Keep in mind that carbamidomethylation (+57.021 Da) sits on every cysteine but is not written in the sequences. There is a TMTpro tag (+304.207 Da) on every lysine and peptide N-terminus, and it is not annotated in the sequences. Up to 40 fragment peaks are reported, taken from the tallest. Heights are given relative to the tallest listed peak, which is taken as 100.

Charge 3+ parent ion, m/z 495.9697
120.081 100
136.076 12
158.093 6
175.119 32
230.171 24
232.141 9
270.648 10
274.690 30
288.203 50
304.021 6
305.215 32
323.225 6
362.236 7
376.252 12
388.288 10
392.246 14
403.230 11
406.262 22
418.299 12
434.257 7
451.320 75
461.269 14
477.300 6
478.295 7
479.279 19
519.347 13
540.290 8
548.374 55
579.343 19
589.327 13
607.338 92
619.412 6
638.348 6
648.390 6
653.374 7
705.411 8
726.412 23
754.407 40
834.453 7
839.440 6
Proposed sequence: SSQFLAPK, 99%
Calculated monoisotopic mass: 1484.8848 Da
Mass error: +1.7 ppm
Matched intensity: 63%
Cleavages seen: 7 of 7
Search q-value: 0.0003
Protein's organism: Rattus norvegicus
Ion assignments: 120.081: imm F; 274.690: y2(2+); 305.215: tag ion; 392.246: b1; 451.320: y1; 461.269: b2-H2O; 479.279: b2; 548.374: y2; 579.343: a3; 589.327: b3-H2O; 607.338: b3; 619.412: y3; 726.412: a4; 754.407: b4
Probably co-isolated: TLEGELHDLR [z=3] - 175.119: y1; 288.203: y2; 403.230: y3; 519.347: b2; 540.290: y4; 648.390: b3; 653.374: y5; 705.411: b4; 834.453: b5; 839.440: y7

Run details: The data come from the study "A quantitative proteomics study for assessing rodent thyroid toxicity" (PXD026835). The sample was taken from Rattus norvegicus. Sample details: strain: Wistar (RjHan:WI), male; material: liver; fraction: 1. The digesting enzyme was trypsin. The peptide ions were fragmented by HCD; the mass spectrometer was Q Exactive HF.